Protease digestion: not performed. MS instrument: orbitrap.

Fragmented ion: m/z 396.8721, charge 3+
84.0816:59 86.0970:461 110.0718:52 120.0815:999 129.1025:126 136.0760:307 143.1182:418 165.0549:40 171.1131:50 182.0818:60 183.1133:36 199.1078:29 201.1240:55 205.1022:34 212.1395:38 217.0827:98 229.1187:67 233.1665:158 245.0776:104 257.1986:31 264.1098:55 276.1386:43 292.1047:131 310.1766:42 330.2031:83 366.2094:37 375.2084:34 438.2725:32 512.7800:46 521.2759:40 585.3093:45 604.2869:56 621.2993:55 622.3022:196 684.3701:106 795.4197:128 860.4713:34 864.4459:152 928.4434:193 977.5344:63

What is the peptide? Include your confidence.
1. FLDEVM(+15.99)KKY - near certain

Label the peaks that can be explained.
imm. K-NH3	84.0816
imm. L/I	86.0970
imm. F	120.0815
imm. Y	136.0760
y1	182.0818
internal-LD-CO	201.1240
internal-DE-CO	217.0827
internal-LD	229.1187
a2	233.1665
internal-DE	245.0776
internal-KK	257.1986
internal-M(+15.99)K	276.1386
y2	310.1766
internal-VM(+15.99)K	375.2084
y3	438.2725
y8++	521.2759
y4	585.3093
b5	604.2869
y5	684.3701
y6-H2O	795.4197
y7-CH4SO	864.4459
y7	928.4434
y8-CH4SO	977.5344

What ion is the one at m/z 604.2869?
Identity of m/z 604.2869: b5 - the first 5 residues (FLDEV), charge 1+.

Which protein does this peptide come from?
Sentrin-specific protease 5 (SENP5, Q96HI0), residues 506 to 514.

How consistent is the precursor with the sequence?
Error in ppm: +4.1 (calculated m/z 396.8705).